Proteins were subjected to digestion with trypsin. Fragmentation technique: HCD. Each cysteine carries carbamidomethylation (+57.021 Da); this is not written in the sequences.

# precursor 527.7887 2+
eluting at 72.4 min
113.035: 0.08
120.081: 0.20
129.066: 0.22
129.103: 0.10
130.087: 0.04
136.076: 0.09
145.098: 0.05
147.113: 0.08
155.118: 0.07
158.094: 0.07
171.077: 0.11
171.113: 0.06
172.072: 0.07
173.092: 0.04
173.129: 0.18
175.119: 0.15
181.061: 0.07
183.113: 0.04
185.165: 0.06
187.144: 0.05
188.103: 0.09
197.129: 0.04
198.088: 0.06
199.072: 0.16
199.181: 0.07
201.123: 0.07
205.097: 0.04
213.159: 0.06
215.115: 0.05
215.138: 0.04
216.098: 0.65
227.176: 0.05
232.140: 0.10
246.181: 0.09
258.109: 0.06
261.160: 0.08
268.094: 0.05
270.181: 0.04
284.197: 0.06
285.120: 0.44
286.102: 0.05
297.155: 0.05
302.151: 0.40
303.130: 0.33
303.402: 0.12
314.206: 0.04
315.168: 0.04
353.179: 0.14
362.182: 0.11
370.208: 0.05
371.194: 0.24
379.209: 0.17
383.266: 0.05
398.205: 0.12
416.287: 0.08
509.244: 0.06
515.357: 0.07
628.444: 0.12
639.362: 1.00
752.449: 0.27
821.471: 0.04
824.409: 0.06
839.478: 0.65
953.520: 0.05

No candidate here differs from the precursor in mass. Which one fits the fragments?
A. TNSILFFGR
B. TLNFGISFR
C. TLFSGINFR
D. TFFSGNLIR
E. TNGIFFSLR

A, peptide TNSILFFGR. Looking at matched b and y ions, we get 9 for A, 3 for B, 3 for C, 2 for D and 4 for E.

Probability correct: 99%
Annotated peaks: 639.362 y(5)+; 839.478 y(7)+; 216.098 b(2)+; 285.120 b(3)-H2O+; 303.130 b(3)+; 752.449 y(6)+; 120.081 imm. F; 173.129 int(SI-CO); 379.209 y(3)+; 199.072 b(2)-NH3+; 175.119 y(1)+; 398.205 b(4)-H2O+; 362.182 y(3)-NH3+; 232.140 y(2)+; 188.103 a(2)+; 261.160 int(LF); 199.181 int(IL-CO); 201.123 int(SI); 158.094 y(1)-NH3+; 198.088 b(2)-H2O+; 227.176 int(IL); 953.520 y(8)+; 286.102 b(3)-NH3+; 297.155 int(NSI-H2O); 215.115 y(2)-NH3+; 821.471 y(7)-H2O+; 315.168 int(NSI); 314.206 int(SIL); 205.097 int(FG); 183.113 int(SI-H2O)